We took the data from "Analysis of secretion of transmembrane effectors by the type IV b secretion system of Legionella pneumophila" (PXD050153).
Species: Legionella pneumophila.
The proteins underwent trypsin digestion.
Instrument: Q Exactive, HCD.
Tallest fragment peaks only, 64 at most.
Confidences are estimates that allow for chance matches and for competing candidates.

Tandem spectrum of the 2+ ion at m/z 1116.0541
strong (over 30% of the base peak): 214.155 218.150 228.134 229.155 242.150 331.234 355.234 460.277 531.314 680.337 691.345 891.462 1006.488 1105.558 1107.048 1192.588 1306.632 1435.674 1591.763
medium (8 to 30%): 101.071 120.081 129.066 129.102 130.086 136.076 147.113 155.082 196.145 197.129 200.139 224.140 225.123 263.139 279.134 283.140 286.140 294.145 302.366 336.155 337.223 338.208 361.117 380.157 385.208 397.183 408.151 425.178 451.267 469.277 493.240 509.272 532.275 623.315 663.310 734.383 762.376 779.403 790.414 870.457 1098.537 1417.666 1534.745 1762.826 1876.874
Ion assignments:
- y1 +K, 147.113
- y2 +A, 218.150
- y3 +L, 331.234
- y4 +E, 460.277
- y5 +A, 531.314
- y6 +C(cam), 691.345
- y7 +V, 790.414
- y8 +T, 891.462
- y9 +D, 1006.488
- y10 +V, 1105.558
- y11 +S, 1192.588
- y12 +N, 1306.632
- y13 +E, 1435.674
- y14 +V, 1534.745
- y15 +G, 1591.763
- y17 +GN, 1762.826
- y18 +N, 1876.874
- b2 +QI, 242.150
- b3 +I, 355.234
- b4 +N, 469.277
- y1-H2O, 129.102
- y1-NH3, 130.086
- y2-H2O, 200.139
- y13-H2O, 1417.666
- b2-H2O, 224.140
- b2-NH3, 225.123
- b3-H2O, 337.223
- b3-NH3, 338.208
- b4-H2O, 451.267
- b5-NH3, 509.272
- b6-NH3, 623.315
- b7-NH3, 680.337
- b8-NH3, 779.403
- a1, 101.071
- a2, 214.155
- precursor-H2O++, 1107.048
- int IN, 228.134
- int GVE, 286.140
- int C(cam)AE, 361.117
- int AELA, 385.208
Suggested sequence: QIINGNGVENSVDTVC(cam)AELAK
Assignment confidence: very high
Monoisotopic mass: 2230.0900 Da
Share of listed intensity explained: 78%
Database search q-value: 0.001
From protein: Tetratricopeptide repeat domain 8 (lpg0765, Q5ZXG6)
Position in protein: 135-155
Observed mass: 2230.094 Da
Stretches of unproven order: Q1-I2, G5-N6